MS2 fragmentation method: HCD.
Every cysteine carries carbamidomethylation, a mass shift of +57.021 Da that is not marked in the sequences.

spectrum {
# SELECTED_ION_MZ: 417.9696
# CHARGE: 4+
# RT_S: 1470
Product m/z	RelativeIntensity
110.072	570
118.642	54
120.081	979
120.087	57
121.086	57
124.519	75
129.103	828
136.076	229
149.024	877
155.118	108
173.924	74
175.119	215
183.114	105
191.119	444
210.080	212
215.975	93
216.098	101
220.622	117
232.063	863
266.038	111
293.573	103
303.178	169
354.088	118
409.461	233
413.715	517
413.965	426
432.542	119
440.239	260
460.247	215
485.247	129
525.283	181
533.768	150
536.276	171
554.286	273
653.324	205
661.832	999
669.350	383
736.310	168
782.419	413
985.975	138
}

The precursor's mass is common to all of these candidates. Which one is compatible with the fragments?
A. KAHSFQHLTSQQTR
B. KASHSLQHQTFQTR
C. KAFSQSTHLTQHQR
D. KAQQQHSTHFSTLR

C
Counting the matched b and y ions gives 1 for A, 1 for B, 9 for C and 1 for D.

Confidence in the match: 99%
Explained peaks:
- imm. H, 110.072
- imm. F, 120.081
- imm. F M+1, 121.086
- y1, 175.119
- b2-NH3, 183.114
- internal-SQ, 216.098
- y3++, 220.622
- y2, 303.178
- p-NH3++++, 413.715
- p-NH3++++ M+1, 413.965
- y3, 440.239
- y7++, 460.247
- y9++, 554.286
- y11-NH3++, 653.324
- y11++, 661.832
- y5, 669.350
- y6, 782.419